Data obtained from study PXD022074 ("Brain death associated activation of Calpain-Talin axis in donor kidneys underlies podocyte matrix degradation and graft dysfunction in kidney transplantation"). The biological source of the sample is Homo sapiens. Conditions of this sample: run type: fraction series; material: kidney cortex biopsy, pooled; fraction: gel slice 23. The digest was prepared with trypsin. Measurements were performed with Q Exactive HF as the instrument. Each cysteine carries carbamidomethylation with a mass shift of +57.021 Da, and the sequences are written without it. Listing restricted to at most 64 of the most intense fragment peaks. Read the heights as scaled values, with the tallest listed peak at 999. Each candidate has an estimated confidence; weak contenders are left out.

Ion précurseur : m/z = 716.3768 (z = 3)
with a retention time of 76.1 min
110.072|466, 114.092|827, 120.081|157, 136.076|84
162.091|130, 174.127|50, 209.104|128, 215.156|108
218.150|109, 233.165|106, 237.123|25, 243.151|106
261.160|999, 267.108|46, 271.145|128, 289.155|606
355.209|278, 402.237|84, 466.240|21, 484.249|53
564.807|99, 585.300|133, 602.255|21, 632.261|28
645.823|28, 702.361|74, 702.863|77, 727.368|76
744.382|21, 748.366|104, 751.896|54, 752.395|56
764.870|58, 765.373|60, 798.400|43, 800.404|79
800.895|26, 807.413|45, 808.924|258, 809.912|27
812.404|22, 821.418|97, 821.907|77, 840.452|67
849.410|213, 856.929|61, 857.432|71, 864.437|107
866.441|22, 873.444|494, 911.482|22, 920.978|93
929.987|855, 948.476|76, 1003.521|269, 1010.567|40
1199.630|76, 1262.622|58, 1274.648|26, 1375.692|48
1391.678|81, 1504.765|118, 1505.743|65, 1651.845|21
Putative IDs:
#1 [Acetyl]-VFLENVIRDAVTYTEHAK (70%)
Fragment ions:
ion	m/z
a2	261.160
y16 2+	929.987
a1	114.092
b2	289.155
y15 2+	873.444
imm(H)	110.072
y3	355.209
y17 2+	1003.521
y14 2+	808.924
y7	849.410
imm(F)	120.081
y5	585.300
b2-H2O	271.145
HA internal	209.104
y2	218.150
y15-H2O 2+	864.437
y6	748.366
b9 2+	564.807
y16-H2O 2+	920.978
b3	402.237
imm(Y)	136.076
y14-NH3 2+	800.404
y12 2+ iso1	702.863
b10	1199.630
b6-NH3	727.368
y8	948.476
y12 2+	702.361
b7-NH3	840.452
y13 2+ iso1	752.395
y13 2+	751.896
y4	484.249
EH internal	267.108
y11 2+	645.823
y4-H2O	466.240